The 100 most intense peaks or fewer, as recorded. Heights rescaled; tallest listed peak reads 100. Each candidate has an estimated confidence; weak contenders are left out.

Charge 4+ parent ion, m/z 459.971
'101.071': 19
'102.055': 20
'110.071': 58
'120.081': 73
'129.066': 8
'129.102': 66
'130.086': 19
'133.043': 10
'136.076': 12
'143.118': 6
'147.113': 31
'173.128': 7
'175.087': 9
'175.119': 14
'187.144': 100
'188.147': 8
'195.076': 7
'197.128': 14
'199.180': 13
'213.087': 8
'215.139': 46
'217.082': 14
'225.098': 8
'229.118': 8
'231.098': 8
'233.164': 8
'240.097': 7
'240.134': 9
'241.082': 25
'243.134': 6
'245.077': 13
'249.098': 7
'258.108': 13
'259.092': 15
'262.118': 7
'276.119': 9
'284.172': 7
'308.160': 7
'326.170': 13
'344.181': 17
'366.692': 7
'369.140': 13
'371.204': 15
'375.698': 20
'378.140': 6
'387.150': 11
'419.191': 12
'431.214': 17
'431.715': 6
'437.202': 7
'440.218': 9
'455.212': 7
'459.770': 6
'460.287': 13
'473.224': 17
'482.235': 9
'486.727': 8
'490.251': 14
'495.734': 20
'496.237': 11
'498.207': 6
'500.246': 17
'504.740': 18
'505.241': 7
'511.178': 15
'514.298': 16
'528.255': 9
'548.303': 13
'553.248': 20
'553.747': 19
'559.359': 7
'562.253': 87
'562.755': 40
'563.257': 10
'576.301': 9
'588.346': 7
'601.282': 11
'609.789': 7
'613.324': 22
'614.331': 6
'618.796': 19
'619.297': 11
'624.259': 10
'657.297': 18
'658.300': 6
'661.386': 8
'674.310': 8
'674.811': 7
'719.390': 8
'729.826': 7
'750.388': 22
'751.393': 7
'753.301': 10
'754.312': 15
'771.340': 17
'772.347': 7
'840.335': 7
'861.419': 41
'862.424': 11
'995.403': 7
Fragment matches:
147.11,y1 +K
284.17,y2 +H
371.20,y3 +S
500.25,y4 +E
613.32,y5 +L
750.39,y6 +H
375.70,y6²⁺
440.22,y7²⁺ +E
504.74,y8²⁺ +E
562.25,y9²⁺ +D
618.80,y10²⁺ +L
215.14,b2 +TI
344.18,b3 +E
473.22,b4 +E
601.28,b5 +Q
129.10,y1-H2O
130.09,y1-NH3
482.24,y4-H2O
366.69,y6-H2O²⁺
861.42,y7-H2O
431.21,y7-H2O²⁺
495.73,y8-H2O²⁺
553.25,y9-H2O²⁺
609.79,y10-H2O²⁺
674.31,y11-NH3²⁺
197.13,b2-H2O
326.17,b3-H2O
455.21,b4-H2O
187.14,a2
217.08,ES internal
225.10,SH internal
229.12,LD internal
231.10,EE-CO internal
240.10,EQ-H2O internal
241.08,EE-H2O internal
243.13,IE internal
245.08,DE internal
258.11,EQ internal
259.09,EE internal
369.14,EEQ-H2O internal
387.15,EEQ internal
511.18,DEEH internal
101.07,imm Q
102.06,imm E
110.07,imm H
188.15,a2 13C
431.72,y7-H2O²⁺ 13C
496.24,y8-H2O²⁺ 13C
505.24,y8²⁺ 13C
553.75,y9-H2O²⁺ 13C
562.76,y9²⁺ 13C
563.26,y9²⁺ 13C2
614.33,y5 13C
619.30,y10²⁺ 13C
674.81,y11-NH3²⁺ 13C
751.39,y6 13C
862.42,y7-H2O 13C
Candidates, best first: {"TIEEQLDEEHLESHK": "99%"}
PTMs: none
Calculated monoisotopic mass: 1835.8537 Da
Cleavages seen: 13 of 14
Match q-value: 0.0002
Protein: PALM2-AKAP2 fusion protein (PALM2AKAP2, Q9Y2D5)
Order not shown by the fragments: T1-I2

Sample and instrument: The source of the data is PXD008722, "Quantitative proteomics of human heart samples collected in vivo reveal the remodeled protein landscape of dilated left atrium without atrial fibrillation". The sample is from Homo sapiens. Experimental condition: material: right atrium biopsy; clinical group: mitral valve regurgitation; fraction: 5. Peptides were produced with trypsin as the protease. Spectra were recorded on Q Exactive using HCD fragmentation.